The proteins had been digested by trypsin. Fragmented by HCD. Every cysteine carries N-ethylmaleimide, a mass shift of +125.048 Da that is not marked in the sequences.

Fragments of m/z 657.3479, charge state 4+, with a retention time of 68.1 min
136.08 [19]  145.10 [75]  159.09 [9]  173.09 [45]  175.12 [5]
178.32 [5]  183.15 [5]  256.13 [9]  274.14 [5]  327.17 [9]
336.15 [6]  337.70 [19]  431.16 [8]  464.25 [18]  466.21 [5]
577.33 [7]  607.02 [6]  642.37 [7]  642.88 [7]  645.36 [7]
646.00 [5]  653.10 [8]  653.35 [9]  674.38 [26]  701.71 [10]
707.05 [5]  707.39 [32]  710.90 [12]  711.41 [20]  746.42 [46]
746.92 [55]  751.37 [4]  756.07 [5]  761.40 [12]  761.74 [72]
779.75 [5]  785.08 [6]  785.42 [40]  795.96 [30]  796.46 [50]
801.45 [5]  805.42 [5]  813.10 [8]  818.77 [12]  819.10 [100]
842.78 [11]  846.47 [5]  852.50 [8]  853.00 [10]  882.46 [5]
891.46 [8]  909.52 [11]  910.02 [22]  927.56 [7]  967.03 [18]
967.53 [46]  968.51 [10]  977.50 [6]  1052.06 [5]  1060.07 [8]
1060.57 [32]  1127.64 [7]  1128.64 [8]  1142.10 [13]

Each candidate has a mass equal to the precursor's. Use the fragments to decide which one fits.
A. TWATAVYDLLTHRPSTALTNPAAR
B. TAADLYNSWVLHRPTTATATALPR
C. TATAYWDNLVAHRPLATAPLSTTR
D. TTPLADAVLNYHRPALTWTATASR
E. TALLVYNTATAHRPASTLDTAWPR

Best fit: C
The counts of b and y ions that match are 1 for A, 3 for B, 21 for C, 1 for D and 3 for E.

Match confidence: confident
Assignments: 136.08: imm(Y), 145.10: a2, 159.09: imm(W), 173.09: b2, 175.12: y1, 256.13: b3-H2O, 274.14: b3, 327.17: b4-H2O, 336.15: int(TAY), 337.70: y6^2+, 464.25: y4, 577.33: y5, 642.37: y12^2+, 642.88: y12^2+ M+1, 674.38: y6, 707.05: y19^3+, 710.90: y13^2+, 711.41: y13^2+ M+1, 746.42: y14^2+, 746.92: y14^2+ M+1, 761.40: y20^3+, 785.08: y21^3+, 795.96: y15^2+, 796.46: y15^2+ M+1, 818.77: y22^3+, 846.47: y8, 852.50: y16^2+, 853.00: y16^2+ M+1, 909.52: y17^2+, 910.02: y17^2+ M+1, 967.03: y18^2+, 1060.07: y19^2+, 1127.64: y11, 1128.64: y11 M+1